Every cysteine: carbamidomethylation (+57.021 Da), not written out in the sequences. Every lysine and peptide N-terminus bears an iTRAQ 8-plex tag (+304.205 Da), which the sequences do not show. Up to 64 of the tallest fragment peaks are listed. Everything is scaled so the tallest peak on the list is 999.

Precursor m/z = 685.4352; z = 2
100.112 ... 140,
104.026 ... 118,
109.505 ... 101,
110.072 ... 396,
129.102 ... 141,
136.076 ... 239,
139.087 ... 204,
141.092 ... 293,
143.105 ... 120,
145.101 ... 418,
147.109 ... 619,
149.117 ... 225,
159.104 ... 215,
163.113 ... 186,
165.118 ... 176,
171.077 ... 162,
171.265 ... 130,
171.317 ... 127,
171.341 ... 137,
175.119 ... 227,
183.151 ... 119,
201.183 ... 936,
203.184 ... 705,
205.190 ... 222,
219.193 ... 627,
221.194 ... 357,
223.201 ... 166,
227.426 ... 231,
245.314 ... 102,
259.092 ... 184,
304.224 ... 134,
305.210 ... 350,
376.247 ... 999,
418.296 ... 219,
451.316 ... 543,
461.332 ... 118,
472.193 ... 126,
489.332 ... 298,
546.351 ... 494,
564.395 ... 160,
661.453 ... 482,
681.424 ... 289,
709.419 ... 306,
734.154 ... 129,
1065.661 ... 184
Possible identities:
1. AIGYPLK 95%
Modified residues: only the fixed ones; Explained intensity: 33%; Neutral mass: 1368.856 Da; Order not shown by the fragments: none
Annotated peaks:
mz,ion
136.08,immonium Y
305.21,whole tag
376.25,b1
451.32,y1
461.33,a2
489.33,b2
546.35,b3
564.40,y2
661.45,y3
681.42,a4
709.42,b4

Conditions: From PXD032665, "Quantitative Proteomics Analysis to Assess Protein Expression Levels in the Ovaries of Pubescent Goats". The sample analysed here came from Capra hircus. Sample details: strain: Anhui white goat; material: ovary; itraq mix: prepubertal and pubertal ovaries. The proteins had been digested by trypsin. Instrument | Q Exactive HF.